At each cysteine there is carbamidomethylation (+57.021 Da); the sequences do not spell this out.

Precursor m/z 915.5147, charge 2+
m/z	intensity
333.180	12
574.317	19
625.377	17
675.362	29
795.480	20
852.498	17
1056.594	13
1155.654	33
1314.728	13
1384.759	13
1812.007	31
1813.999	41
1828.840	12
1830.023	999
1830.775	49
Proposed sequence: RQVLQGLGFGVTGALDAK (confidence 90%)
Modifications: none
Calculated mass: 1829.0159 Da
Organism: Mus musculus
Observed mass: 1829.015 Da
Residues whose order the peaks leave open: R1-Q5, G6-L7, F9-G10, G13-A14, D16-K18
Fragment matches: 333.180 (y3), 574.317 (y6), 675.362 (y7), 625.377 (b5), 795.480 (b7), 852.498 (b8), 1056.594 (b10), 1155.654 (b11), 1384.759 (b14), 1830.023 (p)

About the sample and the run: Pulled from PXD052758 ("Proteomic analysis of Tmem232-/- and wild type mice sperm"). Sample from Mus musculus. Sample details: material: sperm from caudal epididymis; time: 8 weeks old; multiplexed genotypes: Tmem232 knockout and wild type. Peptides were produced with trypsin as the protease. The data come from timsTOF Pro. Processing: isotope clusters collapsed and converted to charge 1; other peaks left as measured.